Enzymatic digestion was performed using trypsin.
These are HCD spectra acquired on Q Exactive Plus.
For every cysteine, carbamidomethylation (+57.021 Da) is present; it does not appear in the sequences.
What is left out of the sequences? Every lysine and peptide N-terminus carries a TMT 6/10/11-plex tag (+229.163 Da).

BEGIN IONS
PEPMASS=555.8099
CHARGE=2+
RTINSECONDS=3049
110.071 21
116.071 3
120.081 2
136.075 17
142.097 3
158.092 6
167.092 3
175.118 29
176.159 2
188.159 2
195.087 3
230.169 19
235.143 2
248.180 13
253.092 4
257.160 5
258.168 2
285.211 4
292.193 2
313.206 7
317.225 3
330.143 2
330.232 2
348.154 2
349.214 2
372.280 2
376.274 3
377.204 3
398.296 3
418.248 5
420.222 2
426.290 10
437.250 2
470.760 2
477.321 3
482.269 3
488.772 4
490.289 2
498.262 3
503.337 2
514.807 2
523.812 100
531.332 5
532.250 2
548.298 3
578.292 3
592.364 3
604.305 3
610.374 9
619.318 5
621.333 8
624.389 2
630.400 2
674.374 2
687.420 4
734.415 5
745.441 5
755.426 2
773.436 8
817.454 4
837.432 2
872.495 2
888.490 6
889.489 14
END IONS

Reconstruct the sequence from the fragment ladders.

The neutral mass of the precursor (m/z 555.8099, 2+) is 1109.605 Da.

With water plus a proton (19.018) as the starting point, the y ladder from the C-terminus reads:
y1 175.118: +156.100 = R
y3 437.250: +262.132 = a gap that could be V + Y
y5 621.333: +184.083 = a gap that could be P + S
y6 734.415: +113.082 = L/I
Between the last y ion and the whole peptide (MH+): 376.20 = M(+15.99) with the terminal +229.16

We read the b series from the N-terminus, starting from a proton (1.007):
b1 377.204: +376.197 = M(+15.99) with the terminal +229.16
b2 490.289: +113.085 = L/I
b4 674.374: +184.085 = a gap that could be P + S
b5 837.432: +163.058 = Y
From the end of the b ladder to the whole peptide (MH+, less water): 255.17 = a gap that could be R + V

Joining the ladders at b 837.432 and y 175.118: 99.07 = V

These singly charged ions give only part of the sequence: M(ox)L<gap 184.085>YVR. Any L could be I.

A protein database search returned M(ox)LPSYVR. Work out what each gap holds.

184.085: PS, 184.085 by calculation
The whole peptide comes to 1109.611 Da, against 1109.605 measured.

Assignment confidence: very strong, 99%
Ion assignments:
parent-CH4SO²⁺ 523.812
y1 175.118
intact tag 230.169
immonium Y 136.075
b2-CH4SO 426.290
b4-CH4SO 610.374
b5-CH4SO 773.436
y5 621.333
y1-NH3 158.092
y2-NH3 257.160
y6 734.415
b1 377.204
y5-NH3 604.305
y3 437.250
int. PSY 348.154
a1 349.214
b2 490.289
int. PSY-H2O 330.143
b4 674.374
y3-NH3 420.222
b5 837.432